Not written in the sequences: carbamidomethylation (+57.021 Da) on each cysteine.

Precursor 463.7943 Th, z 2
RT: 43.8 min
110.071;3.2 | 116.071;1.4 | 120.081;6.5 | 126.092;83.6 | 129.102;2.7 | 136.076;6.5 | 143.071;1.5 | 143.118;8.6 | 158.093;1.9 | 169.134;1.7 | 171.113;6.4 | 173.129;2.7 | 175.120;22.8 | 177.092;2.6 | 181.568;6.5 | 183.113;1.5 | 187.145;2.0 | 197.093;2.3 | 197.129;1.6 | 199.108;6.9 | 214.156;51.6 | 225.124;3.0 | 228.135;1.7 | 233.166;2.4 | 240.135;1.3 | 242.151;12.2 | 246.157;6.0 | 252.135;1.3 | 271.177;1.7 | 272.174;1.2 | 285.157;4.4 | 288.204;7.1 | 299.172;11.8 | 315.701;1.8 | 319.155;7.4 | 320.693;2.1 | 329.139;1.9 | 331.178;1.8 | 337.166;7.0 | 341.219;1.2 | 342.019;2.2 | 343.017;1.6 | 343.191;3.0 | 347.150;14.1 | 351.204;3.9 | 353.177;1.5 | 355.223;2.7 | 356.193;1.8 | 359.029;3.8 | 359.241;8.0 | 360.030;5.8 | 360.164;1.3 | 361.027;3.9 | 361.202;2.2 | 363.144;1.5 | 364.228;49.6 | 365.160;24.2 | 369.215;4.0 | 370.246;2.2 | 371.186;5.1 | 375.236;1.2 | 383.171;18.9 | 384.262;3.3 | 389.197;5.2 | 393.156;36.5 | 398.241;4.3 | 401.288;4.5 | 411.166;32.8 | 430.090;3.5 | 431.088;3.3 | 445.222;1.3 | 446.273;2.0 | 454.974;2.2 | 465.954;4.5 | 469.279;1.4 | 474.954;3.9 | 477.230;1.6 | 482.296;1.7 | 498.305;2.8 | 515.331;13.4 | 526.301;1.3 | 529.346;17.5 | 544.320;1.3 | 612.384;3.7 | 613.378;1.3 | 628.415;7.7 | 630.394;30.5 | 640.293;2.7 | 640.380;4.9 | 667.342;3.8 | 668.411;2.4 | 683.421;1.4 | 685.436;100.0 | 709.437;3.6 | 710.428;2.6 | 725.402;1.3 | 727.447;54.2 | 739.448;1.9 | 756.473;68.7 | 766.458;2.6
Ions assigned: {"y1": 175.120, "y2": 288.204, "y3": 401.288, "y4": 515.331, "y5": 628.415, "y6": 685.436, "y7": 756.473, "b2": 242.151, "b3": 299.172, "b5": 526.301, "y1-NH3": 158.093, "y3-NH3": 384.262, "y4-NH3": 498.305, "y6-NH3": 668.411, "y7-NH3": 739.448, "b2-NH3": 225.124, "a1": 143.118, "a2": 214.156, "a3": 271.177, "int(GLN)": 285.157, "int(LNI)": 341.219, "int(AGLN)": 356.193, "int(GLNI)": 398.241, "Imm-K(ac)-NH3": 126.092}
Peptide call: K(+42.01)AGLNIIR
ID confidence: 95%
Mods: acetylation on K1; Calculated monoisotopic mass: 925.5709 Da; Cleavages seen: 7 of 7; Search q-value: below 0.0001; From protein: Pyruvate kinase 2 (PYK2, P52489); Neutral mass: 925.574 Da; Residues whose order the peaks leave open: none

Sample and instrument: Taxonomy: Saccharomyces cerevisiae. Cleaved with trypsin. Mass spectrometer: Orbitrap Eclipse. Fragmentation method: HCD.